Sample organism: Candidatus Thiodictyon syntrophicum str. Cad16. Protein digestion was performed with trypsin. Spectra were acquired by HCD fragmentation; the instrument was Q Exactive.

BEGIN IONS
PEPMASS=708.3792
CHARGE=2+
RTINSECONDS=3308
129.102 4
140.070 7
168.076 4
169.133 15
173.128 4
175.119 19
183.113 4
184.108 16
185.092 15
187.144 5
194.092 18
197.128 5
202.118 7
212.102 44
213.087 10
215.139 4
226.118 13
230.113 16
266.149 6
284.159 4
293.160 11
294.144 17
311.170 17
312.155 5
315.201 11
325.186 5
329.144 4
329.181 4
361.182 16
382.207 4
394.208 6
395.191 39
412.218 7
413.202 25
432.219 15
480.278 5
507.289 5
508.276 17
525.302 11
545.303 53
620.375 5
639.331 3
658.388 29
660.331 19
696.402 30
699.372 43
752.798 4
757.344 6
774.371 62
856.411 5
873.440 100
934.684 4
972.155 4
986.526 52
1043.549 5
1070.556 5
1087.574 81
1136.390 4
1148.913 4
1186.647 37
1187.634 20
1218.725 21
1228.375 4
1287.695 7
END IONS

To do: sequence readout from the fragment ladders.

With a charge of 2+, the precursor at m/z 708.3792 amounts to 1414.744 Da as a neutral molecule.

Stepping through the y ions from the C-terminus, beginning from water plus a proton (19.018):
y1 175.119: +156.101 = R
y? 361.182: +186.063 = a gap, perhaps W, or A + D, or E + G
y? 432.219: +71.037 = A
y? 545.303: +113.084 = L/I
y? 660.331: +115.028 = D
y? 774.371: +114.040 = N
y? 873.440: +99.069 = V
y? 986.526: +113.086 = L/I
y? 1087.574: +101.048 = T
y? 1186.647: +99.073 = V
y? 1287.695: +101.048 = T
The last y ion falls 128.06 short of MH+, which corresponds to Q

b ions, from the N-terminus, starting at a proton (1.007):
b2 230.113: +229.106 = a gap, perhaps Q + T
b3 329.181: +99.068 = V

Result: QTVTLVNDLA[gap 186.063]R, incomplete where a mass is shown. Each L may be isoleucine.

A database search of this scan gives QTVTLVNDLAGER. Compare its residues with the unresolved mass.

186.063 = GE (calculated 186.064)
Calculated mass 1414.742 Da; observed 1414.744 Da.

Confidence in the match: confident, 99%
Fragment assignments: 175.119 [y1], 361.182 [y3], 432.219 [y4], 545.303 [y5], 660.331 [y6], 774.371 [y7], 873.440 [y8], 986.526 [y9], 1087.574 [y10], 1186.647 [y11], 1287.695 [y12], 230.113 [b2], 329.181 [b3], 757.344 [y7-NH3], 856.411 [y8-NH3], 212.102 [b2-H2O], 213.087 [b2-NH3], 311.170 [b3-H2O], 312.155 [b3-NH3], 412.218 [b4-H2O], 413.202 [b4-NH3], 525.302 [b5-H2O], 202.118 [a2], 699.372 [precursor-H2O++], 187.144 [internal TL-CO], 215.139 [internal TL], 329.144 [internal VND]
Probably mixed in: VPPGAVVVPGNLPAK (2+, m/z 707.92): 197.128 [b2], 315.201 [y3], 620.375 [b7], 696.402 [y7], 1218.725 [y13]